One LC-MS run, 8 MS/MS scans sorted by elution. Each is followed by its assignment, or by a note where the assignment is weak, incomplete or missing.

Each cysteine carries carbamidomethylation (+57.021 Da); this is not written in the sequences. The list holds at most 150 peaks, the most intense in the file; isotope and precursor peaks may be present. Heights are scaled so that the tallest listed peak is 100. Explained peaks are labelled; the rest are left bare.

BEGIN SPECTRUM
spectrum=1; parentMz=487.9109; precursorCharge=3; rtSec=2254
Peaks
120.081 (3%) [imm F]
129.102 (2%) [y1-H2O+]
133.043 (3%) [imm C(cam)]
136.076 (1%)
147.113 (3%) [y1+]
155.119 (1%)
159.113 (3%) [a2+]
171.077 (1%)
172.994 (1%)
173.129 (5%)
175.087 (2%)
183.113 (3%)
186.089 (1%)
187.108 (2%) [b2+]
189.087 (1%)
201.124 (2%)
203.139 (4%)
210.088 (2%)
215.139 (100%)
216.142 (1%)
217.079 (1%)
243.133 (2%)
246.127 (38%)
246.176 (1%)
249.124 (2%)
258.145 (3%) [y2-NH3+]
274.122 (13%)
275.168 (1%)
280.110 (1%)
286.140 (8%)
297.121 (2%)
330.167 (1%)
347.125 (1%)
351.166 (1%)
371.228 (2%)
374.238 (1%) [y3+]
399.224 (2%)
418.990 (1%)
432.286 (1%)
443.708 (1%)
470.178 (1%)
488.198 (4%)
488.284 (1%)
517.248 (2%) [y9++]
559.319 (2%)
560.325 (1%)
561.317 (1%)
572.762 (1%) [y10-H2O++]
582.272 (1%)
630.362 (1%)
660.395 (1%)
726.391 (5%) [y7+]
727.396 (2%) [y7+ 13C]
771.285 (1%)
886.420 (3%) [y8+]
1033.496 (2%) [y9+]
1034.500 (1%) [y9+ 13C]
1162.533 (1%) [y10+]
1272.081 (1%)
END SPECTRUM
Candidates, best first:
* VSIEFCGGTHVQK (prob. 90%)
Elemental formula: C63H100N18O20S
Precursor error: +1.8 ppm
Source protein: Alanine--tRNA ligase (ALA1, Q2TZ34)
Order taken from the database: V1-S2, G7-H10, V11-Q12

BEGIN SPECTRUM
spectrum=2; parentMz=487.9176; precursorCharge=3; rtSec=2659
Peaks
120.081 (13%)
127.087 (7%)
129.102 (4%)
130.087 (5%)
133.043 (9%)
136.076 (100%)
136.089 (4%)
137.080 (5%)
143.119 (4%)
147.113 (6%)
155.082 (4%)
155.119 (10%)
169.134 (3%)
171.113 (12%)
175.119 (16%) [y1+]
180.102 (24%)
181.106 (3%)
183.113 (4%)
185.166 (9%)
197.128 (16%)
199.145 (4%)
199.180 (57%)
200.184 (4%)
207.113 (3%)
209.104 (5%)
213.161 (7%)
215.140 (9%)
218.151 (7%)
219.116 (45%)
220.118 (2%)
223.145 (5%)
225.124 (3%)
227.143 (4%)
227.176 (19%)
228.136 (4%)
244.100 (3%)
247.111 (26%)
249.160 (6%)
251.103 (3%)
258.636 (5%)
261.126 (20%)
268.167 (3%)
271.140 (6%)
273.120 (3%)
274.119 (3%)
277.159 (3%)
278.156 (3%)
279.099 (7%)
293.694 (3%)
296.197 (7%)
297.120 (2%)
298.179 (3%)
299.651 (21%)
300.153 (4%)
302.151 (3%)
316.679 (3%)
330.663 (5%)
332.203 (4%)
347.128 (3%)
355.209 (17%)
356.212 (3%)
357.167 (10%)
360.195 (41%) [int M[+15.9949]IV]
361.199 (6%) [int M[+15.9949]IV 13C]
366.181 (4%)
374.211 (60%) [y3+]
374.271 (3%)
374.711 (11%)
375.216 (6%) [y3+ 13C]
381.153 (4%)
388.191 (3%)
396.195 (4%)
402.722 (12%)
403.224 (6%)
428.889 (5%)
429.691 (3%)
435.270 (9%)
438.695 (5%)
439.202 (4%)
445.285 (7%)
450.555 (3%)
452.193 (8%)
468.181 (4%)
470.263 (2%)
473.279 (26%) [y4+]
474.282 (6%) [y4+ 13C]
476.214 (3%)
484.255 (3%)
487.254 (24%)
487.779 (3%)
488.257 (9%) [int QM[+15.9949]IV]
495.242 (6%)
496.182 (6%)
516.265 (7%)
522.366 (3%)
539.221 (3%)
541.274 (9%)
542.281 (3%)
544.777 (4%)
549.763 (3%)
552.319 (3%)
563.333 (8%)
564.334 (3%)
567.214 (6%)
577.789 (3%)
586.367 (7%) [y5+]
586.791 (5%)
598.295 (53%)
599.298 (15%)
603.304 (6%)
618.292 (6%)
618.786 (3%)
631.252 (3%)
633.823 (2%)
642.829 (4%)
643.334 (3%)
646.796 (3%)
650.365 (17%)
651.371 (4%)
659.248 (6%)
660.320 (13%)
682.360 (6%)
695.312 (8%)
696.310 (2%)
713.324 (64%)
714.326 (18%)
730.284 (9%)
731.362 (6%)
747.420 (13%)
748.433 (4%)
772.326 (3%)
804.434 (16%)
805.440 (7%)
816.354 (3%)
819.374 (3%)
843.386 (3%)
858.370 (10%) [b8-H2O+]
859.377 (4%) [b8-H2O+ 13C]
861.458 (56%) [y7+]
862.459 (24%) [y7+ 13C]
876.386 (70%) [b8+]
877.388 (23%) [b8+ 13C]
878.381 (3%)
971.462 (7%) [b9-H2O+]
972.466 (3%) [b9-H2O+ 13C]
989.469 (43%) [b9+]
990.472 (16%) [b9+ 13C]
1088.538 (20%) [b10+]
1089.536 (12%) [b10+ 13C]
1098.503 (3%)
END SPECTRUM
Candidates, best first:
* TEDAIAQM[+15.9949]IVAQR (prob. 75%)
* something unlisted (prob. 25%)
Likely also present: LGGPSQFIR [z=2] - b2+ 171.113, b3+ 228.136, y3+ 435.270, y4+ 563.333, y5+ 650.365, y6+ 747.420, y7+ 804.434

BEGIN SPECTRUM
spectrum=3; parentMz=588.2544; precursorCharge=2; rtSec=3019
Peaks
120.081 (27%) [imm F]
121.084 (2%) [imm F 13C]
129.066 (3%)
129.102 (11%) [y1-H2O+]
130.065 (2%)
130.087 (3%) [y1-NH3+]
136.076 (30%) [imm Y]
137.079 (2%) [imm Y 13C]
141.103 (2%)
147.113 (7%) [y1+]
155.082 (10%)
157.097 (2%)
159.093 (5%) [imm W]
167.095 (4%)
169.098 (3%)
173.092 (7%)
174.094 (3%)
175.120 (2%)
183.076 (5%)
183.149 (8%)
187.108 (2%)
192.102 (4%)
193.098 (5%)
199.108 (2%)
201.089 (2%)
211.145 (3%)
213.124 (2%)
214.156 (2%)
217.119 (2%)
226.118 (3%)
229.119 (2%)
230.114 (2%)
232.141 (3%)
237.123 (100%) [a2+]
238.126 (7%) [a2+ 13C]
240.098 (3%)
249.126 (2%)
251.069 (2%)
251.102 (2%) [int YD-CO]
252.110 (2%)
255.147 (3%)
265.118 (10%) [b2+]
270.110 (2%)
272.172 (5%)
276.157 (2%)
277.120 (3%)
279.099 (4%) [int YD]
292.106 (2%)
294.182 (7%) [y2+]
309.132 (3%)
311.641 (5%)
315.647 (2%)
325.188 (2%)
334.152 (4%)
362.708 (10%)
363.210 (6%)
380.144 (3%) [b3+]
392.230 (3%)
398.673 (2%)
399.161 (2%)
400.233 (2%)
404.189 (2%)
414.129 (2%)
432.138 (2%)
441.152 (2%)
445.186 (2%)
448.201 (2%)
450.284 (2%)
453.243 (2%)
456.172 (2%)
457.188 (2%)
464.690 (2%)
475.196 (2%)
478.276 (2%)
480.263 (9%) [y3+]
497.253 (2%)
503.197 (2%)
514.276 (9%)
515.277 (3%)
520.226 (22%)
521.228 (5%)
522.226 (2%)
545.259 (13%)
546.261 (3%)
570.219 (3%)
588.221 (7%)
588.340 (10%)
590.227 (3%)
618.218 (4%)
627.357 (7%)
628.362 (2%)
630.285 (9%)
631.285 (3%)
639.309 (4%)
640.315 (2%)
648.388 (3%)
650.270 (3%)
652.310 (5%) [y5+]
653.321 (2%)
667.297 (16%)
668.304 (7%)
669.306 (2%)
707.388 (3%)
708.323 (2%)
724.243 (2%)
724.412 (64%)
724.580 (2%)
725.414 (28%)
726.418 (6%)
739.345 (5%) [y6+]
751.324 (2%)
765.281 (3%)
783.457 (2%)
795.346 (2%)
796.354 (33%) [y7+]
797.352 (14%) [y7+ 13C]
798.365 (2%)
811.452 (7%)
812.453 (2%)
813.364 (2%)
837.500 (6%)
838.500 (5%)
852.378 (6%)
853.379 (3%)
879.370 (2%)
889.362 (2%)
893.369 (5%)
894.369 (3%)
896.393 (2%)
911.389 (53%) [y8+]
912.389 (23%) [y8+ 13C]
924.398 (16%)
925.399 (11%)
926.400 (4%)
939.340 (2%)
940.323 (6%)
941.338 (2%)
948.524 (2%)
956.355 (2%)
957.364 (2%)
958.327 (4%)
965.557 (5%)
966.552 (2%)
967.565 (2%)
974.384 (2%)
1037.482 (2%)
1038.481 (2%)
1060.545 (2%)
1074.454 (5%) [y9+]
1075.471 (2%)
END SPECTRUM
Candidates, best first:
* TYDGSGDWFK (prob. 99%)
Elemental formula: C54H70N12O18
Precursor error: +1.0 ppm
Source protein: AA9 family lytic polysaccharide monooxygenase (AO090103000087, Q2TYW2)
Order taken from the database: G6-D7
Likely also present: AGIHVIGYVGSYPGDEK [z=3] - b2+ 129.066, y2+ 276.157, y4+ 448.201, b5+ 478.276, y5+ 545.259, b7+ 648.388, y6+ 708.323, b8+ 811.452, y8+ 852.378

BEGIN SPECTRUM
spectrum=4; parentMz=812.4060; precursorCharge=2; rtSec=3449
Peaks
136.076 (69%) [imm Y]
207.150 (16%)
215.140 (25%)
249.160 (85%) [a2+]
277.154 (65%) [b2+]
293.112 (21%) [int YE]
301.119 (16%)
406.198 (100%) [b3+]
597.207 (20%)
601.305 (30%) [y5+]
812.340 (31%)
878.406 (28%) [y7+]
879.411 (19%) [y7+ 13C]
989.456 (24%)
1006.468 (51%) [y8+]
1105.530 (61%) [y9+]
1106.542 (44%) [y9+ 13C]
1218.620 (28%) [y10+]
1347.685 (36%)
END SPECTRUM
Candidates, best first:
* LYEIVQNYGYAYK (prob. 99%)
Elemental formula: C78H110N16O22
Precursor error: -0.4 ppm
Source protein: Cyanate hydratase (cyn1, Q2UAX9)
Order taken from the database: L1-Y2, N7-Y8, G9-K13

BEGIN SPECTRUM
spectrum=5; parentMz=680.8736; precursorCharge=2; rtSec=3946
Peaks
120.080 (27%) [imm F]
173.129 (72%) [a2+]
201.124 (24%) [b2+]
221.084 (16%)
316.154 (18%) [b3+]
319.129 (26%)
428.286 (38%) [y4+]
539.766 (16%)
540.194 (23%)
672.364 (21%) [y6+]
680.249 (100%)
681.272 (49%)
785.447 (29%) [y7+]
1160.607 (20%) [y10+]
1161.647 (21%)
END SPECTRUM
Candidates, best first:
* TVDFIIDEPAIK (prob. 90%)
Elemental formula: C63H101N13O20
Precursor error: +3.0 ppm
Source protein: methylmalonate-semialdehyde dehydrogenase (CoA acylating) (AO090009000314, Q2UUH3)
Order taken from the database: T1-V2, F4-I5, D7-E8, P9-K12

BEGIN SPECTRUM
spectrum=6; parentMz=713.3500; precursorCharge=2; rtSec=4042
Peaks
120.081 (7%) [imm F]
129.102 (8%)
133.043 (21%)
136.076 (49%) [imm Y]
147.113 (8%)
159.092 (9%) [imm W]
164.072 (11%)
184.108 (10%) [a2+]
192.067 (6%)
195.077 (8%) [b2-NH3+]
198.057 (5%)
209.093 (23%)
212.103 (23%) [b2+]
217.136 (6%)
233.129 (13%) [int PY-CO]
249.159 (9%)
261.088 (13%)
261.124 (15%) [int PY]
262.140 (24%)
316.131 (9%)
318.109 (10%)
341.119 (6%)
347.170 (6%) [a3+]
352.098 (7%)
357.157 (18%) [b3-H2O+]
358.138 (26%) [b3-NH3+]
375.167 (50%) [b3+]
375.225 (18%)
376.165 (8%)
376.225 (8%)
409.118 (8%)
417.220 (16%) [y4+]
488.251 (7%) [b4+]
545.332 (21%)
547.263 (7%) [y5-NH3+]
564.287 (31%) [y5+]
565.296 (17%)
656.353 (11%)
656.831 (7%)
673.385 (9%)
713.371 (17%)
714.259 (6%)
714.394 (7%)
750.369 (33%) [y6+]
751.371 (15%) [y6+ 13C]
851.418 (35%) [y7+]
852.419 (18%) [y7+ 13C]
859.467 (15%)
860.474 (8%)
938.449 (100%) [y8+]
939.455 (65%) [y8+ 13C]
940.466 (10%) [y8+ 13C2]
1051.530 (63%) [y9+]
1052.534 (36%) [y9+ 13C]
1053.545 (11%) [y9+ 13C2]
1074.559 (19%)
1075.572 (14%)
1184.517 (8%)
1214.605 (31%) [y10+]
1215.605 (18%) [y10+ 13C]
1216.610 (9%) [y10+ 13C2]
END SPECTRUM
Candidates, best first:
* NPYLSTWFGNAR (prob. 99%)
Elemental formula: C66H92N18O18
Precursor error: +1.2 ppm
Source protein: DNA, SC003 (AO090003000638, Q2UKW9)
Order taken from the database: N1-P2, G9-R12

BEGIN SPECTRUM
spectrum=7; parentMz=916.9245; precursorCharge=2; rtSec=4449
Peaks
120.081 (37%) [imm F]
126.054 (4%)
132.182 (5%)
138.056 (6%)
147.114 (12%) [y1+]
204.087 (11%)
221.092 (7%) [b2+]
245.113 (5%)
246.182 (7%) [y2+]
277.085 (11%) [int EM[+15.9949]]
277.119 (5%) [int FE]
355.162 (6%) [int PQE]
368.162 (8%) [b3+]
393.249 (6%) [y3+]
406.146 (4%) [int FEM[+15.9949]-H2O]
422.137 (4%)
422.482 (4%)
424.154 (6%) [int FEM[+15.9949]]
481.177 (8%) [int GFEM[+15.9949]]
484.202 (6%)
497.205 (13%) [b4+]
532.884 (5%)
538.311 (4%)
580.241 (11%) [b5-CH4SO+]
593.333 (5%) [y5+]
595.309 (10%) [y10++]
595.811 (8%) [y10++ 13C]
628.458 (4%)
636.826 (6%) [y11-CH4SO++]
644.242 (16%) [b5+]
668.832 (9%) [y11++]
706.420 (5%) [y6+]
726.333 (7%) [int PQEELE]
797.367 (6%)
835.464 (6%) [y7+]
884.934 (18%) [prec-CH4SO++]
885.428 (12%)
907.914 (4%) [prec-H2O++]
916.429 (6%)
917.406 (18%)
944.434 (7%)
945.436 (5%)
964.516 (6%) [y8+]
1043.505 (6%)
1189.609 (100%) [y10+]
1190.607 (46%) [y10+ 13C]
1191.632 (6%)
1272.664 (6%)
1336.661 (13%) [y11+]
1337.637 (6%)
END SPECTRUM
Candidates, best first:
* YGFEM[+15.9949]PQEELEAFVK (prob. 99%)
Elemental formula: C84H121N17O27S
Precursor error: +0.3 ppm
Source protein: DNA, SC111 (AO090701000749, Q2U7Q2)
Order taken from the database: Y1-G2, P6-Q7, E11-A12

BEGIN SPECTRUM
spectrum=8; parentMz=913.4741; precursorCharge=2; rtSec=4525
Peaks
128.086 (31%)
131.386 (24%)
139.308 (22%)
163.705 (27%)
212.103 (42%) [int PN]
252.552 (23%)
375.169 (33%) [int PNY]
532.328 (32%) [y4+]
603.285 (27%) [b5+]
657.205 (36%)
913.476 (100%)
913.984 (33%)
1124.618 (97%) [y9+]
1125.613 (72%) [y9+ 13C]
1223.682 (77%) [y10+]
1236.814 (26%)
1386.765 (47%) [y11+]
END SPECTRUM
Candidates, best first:
* LDPNYVSLQTYPIFR (prob. 90%)
Elemental formula: C86H128N20O24
Precursor error: -4.0 ppm
Source protein: alpha-amylase (AO090003001498, Q2UIS5)
Order taken from the database: L1-N4, S7-Y11, P12-R15

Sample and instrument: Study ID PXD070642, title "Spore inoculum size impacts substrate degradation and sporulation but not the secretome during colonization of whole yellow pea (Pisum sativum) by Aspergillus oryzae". Species listed for the study: Lathyrus oleraceus and Aspergillus oryzae RIB40. Sample conditions: material: aqueous extract of colonized pea; time: 7 days; medium: whole yellow pea (solid-state fermentation). Proteins were proteolysed with trypsin. Recorded on Orbitrap Exploris 480.